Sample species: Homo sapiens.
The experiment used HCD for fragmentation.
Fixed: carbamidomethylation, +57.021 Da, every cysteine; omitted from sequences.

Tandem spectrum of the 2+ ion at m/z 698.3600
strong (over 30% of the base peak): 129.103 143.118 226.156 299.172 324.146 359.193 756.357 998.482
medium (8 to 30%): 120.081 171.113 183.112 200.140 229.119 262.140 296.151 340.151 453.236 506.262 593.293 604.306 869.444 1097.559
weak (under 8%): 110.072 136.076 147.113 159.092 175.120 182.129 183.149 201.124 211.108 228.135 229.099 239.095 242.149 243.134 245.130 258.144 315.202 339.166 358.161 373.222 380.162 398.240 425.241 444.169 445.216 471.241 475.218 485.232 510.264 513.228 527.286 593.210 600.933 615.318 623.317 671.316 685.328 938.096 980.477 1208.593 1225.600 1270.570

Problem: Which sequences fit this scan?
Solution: GIQVEIYSFPKD (99%)

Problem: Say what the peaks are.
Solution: 262.140 y2+, 359.193 y3+, 506.262 y4+, 593.293 y5+, 756.357 y6+, 869.444 y7+, 998.482 y8+, 1097.559 y9+, 1225.600 y10+, 171.113 b2+, 299.172 b3+, 398.240 b4+, 527.286 b5+, 980.477 y8-H2O+, 1208.593 y10-NH3+, 604.306 y10-H2O++, 143.118 a2+, 200.140 int. QV-CO, 201.124 int. VE-CO, 211.108 int. VE-H2O, 226.156 int. PK, 228.135 int. QV, 229.119 int. VE, 242.149 int. IQ, 243.134 int. EI, 245.130 int. FP, 373.222 int. FPK, 120.081 imm F, 136.076 imm Y

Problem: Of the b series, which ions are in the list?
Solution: b2, b3, b4 and b5.

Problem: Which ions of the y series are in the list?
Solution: y2, y3, y4, y5, y6, y7, y8, y9 and y10.